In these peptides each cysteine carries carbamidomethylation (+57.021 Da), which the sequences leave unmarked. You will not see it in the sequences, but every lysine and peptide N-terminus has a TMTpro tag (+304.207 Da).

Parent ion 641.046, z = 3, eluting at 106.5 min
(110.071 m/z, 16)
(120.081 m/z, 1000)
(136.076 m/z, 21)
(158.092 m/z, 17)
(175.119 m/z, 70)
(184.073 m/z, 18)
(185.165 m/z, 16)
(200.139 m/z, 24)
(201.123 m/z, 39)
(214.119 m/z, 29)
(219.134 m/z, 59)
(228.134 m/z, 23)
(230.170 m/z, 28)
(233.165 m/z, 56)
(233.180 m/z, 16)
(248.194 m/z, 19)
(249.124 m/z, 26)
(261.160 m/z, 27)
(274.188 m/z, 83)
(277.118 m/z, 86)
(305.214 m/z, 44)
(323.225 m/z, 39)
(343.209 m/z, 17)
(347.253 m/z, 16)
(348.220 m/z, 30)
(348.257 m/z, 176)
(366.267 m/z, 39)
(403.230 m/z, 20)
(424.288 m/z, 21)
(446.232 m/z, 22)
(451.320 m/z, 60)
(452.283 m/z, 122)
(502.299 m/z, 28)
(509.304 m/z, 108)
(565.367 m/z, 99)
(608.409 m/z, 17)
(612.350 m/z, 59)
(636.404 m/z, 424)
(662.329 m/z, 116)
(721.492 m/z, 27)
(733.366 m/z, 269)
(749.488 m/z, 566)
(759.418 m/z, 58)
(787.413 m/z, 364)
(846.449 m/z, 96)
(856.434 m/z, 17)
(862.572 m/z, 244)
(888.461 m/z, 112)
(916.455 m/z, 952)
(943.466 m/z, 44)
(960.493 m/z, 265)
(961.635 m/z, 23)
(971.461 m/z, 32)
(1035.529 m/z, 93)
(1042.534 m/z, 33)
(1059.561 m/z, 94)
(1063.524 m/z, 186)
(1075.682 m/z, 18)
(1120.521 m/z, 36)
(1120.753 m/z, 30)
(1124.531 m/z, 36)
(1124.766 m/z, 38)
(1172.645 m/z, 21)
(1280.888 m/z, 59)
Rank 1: FLALLVNLACVEVR
Confidence: high
Chemical formula: C82[13C]7H150N20[15N]2O22S; Protein match: Neurochondrin (Ncdn, O35095); Residues: 306-319
Ion assignments:
* 120.08 = Imm-F
* 749.49 = b4
* 636.40 = b3
* 733.37 = y6
* 960.49 = y8
* 862.57 = b5
* 452.28 = b1
* 662.33 = y5
* 565.37 = b2
* 846.45 = y7
* 1059.56 = y9
* 274.19 = y2
* 175.12 = y1
* 305.21 = cleaved tag
* 943.47 = y8-NH3
* 1042.53 = y9-NH3
* 214.12 = VN internal
* 502.30 = y4
* 721.49 = a4
* 200.14 = NL-CO internal
* 961.64 = b6
* 228.13 = NL internal
* 424.29 = a1
* 1172.65 = y10
* 403.23 = y3
* 1075.68 = b7
* 158.09 = y1-NH3
* 608.41 = a3

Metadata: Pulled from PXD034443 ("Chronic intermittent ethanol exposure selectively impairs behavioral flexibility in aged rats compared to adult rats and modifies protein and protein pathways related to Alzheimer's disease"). organism=Rattus norvegicus. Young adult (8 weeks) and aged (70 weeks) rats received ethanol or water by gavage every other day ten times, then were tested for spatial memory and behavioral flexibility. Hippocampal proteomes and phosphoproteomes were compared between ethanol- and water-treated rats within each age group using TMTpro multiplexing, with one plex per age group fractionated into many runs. Proteins were subjected to digestion with trypsin. Instrument of acquisition: Q Exactive HF.